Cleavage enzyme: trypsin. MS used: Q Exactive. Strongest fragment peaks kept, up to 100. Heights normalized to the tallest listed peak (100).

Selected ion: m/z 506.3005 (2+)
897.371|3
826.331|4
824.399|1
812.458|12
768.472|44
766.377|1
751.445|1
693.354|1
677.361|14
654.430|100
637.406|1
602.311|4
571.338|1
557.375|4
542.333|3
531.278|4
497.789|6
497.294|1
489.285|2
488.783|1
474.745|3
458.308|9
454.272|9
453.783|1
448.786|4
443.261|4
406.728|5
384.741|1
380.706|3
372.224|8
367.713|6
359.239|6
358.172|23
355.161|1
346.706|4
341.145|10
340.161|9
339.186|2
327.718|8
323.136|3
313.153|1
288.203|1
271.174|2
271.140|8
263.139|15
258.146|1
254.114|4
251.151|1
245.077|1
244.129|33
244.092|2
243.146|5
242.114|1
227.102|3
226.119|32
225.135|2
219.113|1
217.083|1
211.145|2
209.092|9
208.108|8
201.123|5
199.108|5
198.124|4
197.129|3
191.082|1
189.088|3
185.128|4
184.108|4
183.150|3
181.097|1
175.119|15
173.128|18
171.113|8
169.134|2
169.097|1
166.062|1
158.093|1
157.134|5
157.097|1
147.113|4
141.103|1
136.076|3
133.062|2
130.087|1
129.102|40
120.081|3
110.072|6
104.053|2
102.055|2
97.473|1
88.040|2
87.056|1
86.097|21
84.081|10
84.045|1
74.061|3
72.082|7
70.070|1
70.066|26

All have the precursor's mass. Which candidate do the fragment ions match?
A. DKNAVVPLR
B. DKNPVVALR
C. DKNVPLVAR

B fits best.

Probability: 99%
Fragment ions:
* 70.066 = imm(P)
* 72.082 = imm(V)
* 84.081 = imm(K-NH3)
* 86.097 = imm(L/I)
* 87.056 = imm(N)
* 88.040 = a(1)+
* 157.134 = int AL-CO
* 158.093 = y(1)-NH3+
* 169.134 = int PV-CO
* 171.113 = int VA
* 175.119 = y(1)+
* 185.128 = int AL
* 197.129 = int PV
* 219.113 = b(4)-H2O++
* 226.119 = b(2)-H2O+
* 227.102 = b(2)-NH3+
* 243.146 = int KN
* 244.129 = b(2)+
* 271.174 = y(2)-NH3+
* 288.203 = y(2)+
* 327.718 = y(6)++
* 340.161 = b(3)-H2O+
* 341.145 = b(3)-NH3+
* 358.172 = b(3)+
* 359.239 = y(3)+
* 384.741 = y(7)++
* 448.786 = y(8)++
* 458.308 = y(4)+
* 497.294 = precursor-H2O++
* 497.789 = precursor-NH3++
* 557.375 = y(5)+
* 637.406 = y(6)-NH3+
* 654.430 = y(6)+
* 751.445 = y(7)-NH3+
* 768.472 = y(7)+